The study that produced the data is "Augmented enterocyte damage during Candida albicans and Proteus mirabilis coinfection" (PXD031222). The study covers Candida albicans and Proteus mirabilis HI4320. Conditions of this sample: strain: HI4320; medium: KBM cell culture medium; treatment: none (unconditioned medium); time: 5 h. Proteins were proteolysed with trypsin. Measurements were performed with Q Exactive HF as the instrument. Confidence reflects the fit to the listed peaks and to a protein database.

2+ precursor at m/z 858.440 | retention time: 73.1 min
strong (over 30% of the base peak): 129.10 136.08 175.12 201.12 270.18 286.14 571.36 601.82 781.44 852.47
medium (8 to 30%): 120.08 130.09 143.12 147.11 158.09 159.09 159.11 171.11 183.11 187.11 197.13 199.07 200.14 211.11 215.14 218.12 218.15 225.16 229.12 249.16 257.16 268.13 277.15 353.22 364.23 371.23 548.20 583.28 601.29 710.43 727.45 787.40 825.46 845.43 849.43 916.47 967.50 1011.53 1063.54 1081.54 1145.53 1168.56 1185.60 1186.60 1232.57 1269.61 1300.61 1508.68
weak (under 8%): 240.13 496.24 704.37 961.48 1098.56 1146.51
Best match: EVGLDSSWDRPTVVR
Confidence: 99%
Chemical formula: C74H118N22O25; Calculated monoisotopic mass: 1714.8638 Da; Share of listed intensity explained: 40%; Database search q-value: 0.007; Protein: Di-/tripeptide transporter (PMI1688, B4EYY5); Location: 213-227; Protein's organism: Proteus mirabilis; Neutral mass: 1714.865 Da; Order taken from the database: E1-V2, L4-D5, S7-D9, P11-V14
Fragment ions: y1 (175.12) | y5 (571.36) | a2 (201.12) | y10²⁺ (601.82) | b3 (286.14) | y6 (727.45) | y6-NH3 (710.43) | b2 (229.12) | b2-H2O (211.11) | precursor-H2O²⁺ (849.43) | y11-NH3 (1300.61) | b10 (1145.53) | y7-NH3 (825.46) | b3-H2O (268.13) | y10-NH3 13C (1186.60) | immonium W (159.09) | y8-NH3 (1011.53) | y10-NH3 (1185.60) | y2-NH3 (257.16) | y1-NH3 (158.09) | b6-H2O (583.28) | b6 (601.29) | b5-H2O (496.24) | y9-NH3 (1098.56)
Probably mixed in: IGVLTSGGDAPGM[Oxidation]NAAIR, charge 2, m/z 858.44; its peaks: b2 (171.11) | b3 (270.18) | y8 (845.43) | y9 (916.47) | y13 (1232.57)